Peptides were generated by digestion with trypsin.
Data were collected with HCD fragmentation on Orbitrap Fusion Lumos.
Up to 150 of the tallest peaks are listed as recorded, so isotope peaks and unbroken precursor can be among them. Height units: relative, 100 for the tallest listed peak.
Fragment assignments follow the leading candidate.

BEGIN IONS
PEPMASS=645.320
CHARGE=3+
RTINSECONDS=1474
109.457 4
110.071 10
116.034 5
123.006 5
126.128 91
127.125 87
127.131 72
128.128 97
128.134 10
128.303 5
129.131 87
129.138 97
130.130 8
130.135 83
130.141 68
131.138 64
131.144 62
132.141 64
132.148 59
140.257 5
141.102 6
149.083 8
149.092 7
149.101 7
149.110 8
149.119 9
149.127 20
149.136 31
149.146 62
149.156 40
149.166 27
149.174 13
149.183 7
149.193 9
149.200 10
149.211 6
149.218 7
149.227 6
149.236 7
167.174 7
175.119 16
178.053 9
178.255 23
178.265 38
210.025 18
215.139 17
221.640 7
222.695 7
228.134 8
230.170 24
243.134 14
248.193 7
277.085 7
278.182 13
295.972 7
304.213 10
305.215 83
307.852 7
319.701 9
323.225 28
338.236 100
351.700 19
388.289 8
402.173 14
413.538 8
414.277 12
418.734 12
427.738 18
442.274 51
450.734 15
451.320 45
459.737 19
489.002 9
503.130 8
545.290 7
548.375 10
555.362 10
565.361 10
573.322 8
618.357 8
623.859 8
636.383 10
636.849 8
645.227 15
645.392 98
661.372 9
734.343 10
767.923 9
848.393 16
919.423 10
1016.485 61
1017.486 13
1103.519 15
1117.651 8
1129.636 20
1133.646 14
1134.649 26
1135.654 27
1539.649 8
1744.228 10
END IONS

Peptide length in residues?
Number of residues: 14.

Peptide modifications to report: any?
Yes. On the peptide: a TMTpro tag on the N-terminus and oxidation on M3.

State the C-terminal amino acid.
Residue: arginine (R).

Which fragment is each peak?
  175.12 y1+ +R
  734.34 y6+
  848.39 y7+ +N
  919.42 y8+ +A
  1016.49 y9+ +P
  1103.52 y10+ +S
  442.27 b1+ +[TMTpro]-H
  221.64 b1++
  555.36 b2+ +L
  278.18 b2++
  351.70 b3++ +M[Oxidation]
  459.74 b5++ +ES
  450.73 b5-H2O++
  414.28 a1+
  110.07 Imm-H
  305.22 whole tag
  126.13 tag reporter
  127.13 tag reporter
  127.13 tag reporter
  128.13 tag reporter
  128.13 tag reporter
  129.13 tag reporter
  129.14 tag reporter
  130.13 tag reporter
  130.14 tag reporter
  130.14 tag reporter
  131.14 tag reporter
  131.14 tag reporter
  132.14 tag reporter
  132.15 tag reporter
  1017.49 y9+ iso1

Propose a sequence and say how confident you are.
1. [TMTpro]-HLM[Oxidation]ESPANEMTPTR (firm)